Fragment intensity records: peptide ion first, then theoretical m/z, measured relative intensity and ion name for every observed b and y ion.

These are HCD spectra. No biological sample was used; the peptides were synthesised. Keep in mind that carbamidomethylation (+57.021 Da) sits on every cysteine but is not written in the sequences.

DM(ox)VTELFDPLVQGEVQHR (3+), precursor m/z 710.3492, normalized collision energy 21
175.1190[2] y1
263.0696[61] b2
362.1380[28] b3
463.1857[11] b4
581.8200[17] y10++
592.2283[4] b5
639.3335[13] y11++
712.8677[43] y12++
725.3689[7] y6
769.4097[35] y13++
833.9310[37] y14++
853.4275[9] y7
884.4548[100] y15++
933.9891[63] y16++
952.4959[7] y8
1162.6327[7] y10

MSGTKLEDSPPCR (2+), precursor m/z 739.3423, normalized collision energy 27
175.1190[9] y1
377.1489[14] b4
505.2439[11] b5
529.2551[42] y4
551.2715[13] y9++
601.7953[9] y10++
616.2872[100] y5
618.3279[16] b6
630.3061[16] y11++
673.8221[21] y12++
731.3141[36] y6
747.3705[15] b7
860.3567[50] y7
862.3975[55] b8
949.4295[11] b9
973.4407[46] y8
1101.5358[17] y9
1259.6049[9] y11

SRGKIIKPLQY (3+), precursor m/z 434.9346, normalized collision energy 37
182.0812[68] y1
215.1321[5] b4++
244.1404[17] b2
271.6741[21] b5++
301.1619[9] b3
310.1397[5] y2
328.2161[16] b6++
392.2636[22] b7++
429.2568[100] b4
440.7900[18] b8++
497.3320[16] b9++
520.2766[7] y4
542.3409[39] b5
561.3613[1] b10++
648.3715[5] y5
655.4250[37] b6
761.4556[1] y6
783.5200[41] b7
880.5727[1] b8

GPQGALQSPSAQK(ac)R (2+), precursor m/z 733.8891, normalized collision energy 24
155.0815[3] b2
175.1190[8] y1
283.1401[10] b3
340.1616[8] b4
345.2245[7] y2
411.1987[23] b5
473.2831[6] y3
524.2827[38] b6
544.3202[4] y4
631.3522[4] y5
652.3413[34] b7
656.8521[12] y12++
705.3784[10] y13++
728.4050[90] y6
739.3734[29] b8
815.4370[100] y7
923.4581[1] b10
943.4955[74] y8
994.4952[5] b11
1056.5796[54] y9
1122.5538[3] b12
1127.6167[12] y10
1184.6382[38] y11
1292.6593[6] b13
1312.6968[7] y12

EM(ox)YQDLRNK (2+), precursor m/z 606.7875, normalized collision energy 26
147.1128[11] y1
261.1557[15] y2
277.0853[37] b2
417.2568[21] y3
440.1486[10] b3
468.7485[33] y7++
530.3409[56] y4
533.7347[4] b8++
542.2662[38] y8++
645.3679[45] y5
683.2341[11] b5
773.4265[35] y6
936.4897[100] y7
952.4193[8] b7
1066.4623[12] b8